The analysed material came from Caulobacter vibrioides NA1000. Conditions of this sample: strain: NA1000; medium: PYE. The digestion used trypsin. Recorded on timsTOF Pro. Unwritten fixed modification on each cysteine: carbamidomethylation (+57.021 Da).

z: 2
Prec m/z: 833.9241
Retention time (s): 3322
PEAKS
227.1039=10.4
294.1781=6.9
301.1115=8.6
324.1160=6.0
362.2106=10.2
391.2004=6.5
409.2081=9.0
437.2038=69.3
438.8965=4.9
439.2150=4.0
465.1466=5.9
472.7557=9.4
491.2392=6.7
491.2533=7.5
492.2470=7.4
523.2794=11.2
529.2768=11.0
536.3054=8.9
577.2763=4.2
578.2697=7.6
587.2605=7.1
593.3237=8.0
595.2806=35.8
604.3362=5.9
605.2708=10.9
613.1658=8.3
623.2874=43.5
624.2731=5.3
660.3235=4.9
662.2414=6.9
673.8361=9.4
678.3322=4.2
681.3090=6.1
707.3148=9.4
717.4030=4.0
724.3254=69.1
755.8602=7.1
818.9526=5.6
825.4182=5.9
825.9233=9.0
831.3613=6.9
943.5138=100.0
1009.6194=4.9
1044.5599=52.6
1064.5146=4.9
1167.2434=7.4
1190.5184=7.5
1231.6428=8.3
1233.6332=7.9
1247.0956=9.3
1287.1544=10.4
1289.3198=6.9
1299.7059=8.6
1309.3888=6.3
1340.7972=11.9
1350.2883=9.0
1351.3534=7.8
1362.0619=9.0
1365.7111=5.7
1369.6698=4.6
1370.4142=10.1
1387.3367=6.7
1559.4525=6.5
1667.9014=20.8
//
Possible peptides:
* (-17.03)-QPLDWTPELLEQSK [0.99]
Modified residues: cyclisation to pyroglutamate on the N-terminus; Formula: C76H115N17O25; Calculated monoisotopic mass: 1665.8250 Da; Mass error: +5.2 ppm; Bonds covered: 7 of 13; From protein: Cysteine--tRNA ligase (cysS, B8GZS3); Location: 303-316; Protein's organism: Caulobacter vibrioides; Measured neutral mass: 1665.834 Da; Order not fixed by the main ion series: Q1-D4, P7-E8, Q12-K14
Ions assigned:
| m/z | ion |
|---|---|
| 227.1039 | int PE |
| 294.1781 | a3 |
| 362.2106 | y3 |
| 409.2081 | a4 |
| 437.2038 | b4 |
| 491.2392 | y4 |
| 604.3362 | y5 |
| 605.2708 | b5-18 |
| 623.2874 | b5 |
| 707.3148 | b6-17 |
| 717.4030 | y6 |
| 724.3254 | b6 |
| 825.4182 | prec-17^2+ |
| 825.9233 | prec-17^2+ iso1 |
| 943.5138 | y8 |
| 1044.5599 | y9 |